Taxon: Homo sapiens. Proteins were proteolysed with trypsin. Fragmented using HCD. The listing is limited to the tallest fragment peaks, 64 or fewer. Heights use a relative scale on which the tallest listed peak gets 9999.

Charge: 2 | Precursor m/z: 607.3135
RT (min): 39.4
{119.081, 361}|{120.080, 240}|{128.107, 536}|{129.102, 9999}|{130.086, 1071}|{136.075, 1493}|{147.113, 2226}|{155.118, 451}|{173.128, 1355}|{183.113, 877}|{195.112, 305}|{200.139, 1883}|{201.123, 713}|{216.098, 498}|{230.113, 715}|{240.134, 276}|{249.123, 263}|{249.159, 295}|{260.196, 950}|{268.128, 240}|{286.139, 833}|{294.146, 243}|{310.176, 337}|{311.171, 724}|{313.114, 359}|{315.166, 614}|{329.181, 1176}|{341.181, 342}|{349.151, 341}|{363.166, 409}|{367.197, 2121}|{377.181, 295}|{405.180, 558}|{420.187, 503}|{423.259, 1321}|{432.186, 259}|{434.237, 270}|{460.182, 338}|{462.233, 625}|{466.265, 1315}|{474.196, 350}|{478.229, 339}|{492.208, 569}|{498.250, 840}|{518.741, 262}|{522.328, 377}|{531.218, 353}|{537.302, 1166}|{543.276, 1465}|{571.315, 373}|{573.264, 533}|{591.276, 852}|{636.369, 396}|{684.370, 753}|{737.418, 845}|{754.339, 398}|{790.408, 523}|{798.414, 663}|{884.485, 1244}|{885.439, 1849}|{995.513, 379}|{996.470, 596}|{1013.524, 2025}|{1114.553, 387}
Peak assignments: y1-H2O (129.102), y1 (147.113), y8 (1013.524), immonium Y (136.075), y3 (423.259), y7 (884.485), y1-NH3 (130.086), y2 (260.196), y6 (737.418), int(FTNV) (462.233), int(TNV) (315.166), int(EFTN) (492.208), int(FTN) (363.166), y5 (636.369), y8-H2O (995.513), y4 (522.328), int(TNVY) (478.229), y5-NH3 2+ (310.176), int(NVY) (377.181), y7-NH3 2+ (434.237), immonium F (120.080)
Proposed sequence: [+42.0106]-ASEFTNVYIK, probability 90%
Mods: acetylation on the N-terminus; Formula: C56H84N12O18; Precursor error: +8.1 ppm; Matched intensity: 47%; Backbone bonds with an ion: 8 of 9; From protein: Polyadenylate-binding protein 4-like (PABPC4L, P0CB38); Measured neutral mass: 1212.612 Da
Looks chimeric with: VTQSNFAVGYK (2+), giving b2 (201.123), b3 (329.181), y3 (367.197), y4 (466.265), y5 (537.302), y6 (684.370), y7 (798.414), y8 (885.439), y10 (1114.553)